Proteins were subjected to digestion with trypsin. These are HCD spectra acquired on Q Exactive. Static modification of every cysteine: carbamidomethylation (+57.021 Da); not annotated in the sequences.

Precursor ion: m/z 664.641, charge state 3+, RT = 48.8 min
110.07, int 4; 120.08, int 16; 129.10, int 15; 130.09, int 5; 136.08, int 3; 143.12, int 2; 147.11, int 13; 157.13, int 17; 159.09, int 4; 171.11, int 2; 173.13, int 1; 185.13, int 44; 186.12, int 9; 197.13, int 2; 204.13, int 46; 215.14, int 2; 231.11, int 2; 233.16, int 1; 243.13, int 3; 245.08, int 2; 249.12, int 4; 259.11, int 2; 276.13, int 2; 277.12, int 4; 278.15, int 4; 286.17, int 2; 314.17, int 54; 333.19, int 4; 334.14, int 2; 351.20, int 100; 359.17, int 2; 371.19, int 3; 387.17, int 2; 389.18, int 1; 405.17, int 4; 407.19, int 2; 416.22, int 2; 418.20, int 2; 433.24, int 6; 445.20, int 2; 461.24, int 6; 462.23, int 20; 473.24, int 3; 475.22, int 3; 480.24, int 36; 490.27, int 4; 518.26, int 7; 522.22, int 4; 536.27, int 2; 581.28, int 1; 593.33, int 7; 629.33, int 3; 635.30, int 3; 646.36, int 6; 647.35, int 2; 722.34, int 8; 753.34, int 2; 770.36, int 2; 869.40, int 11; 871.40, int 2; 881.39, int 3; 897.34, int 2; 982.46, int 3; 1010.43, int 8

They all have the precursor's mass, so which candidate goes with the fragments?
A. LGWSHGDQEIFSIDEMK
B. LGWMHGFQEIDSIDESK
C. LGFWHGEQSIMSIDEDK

A. In terms of matched b and y ions, the counts are 12 for A, 2 for B and 2 for C.

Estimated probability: 90%
Fragment assignments: 147.11: y1; 278.15: y2; 407.19: y3; 522.22: y4; 635.30: y5; 722.34: y6; 869.40: y7; 171.11: b2; 581.28: b5; 753.34: b7; 881.39: b8; 1010.43: b9; 129.10: y1-18; 130.09: y1-17; 389.18: y3-18; 143.12: a2; 110.07: imm. H; 120.08: imm. F; 159.09: imm. W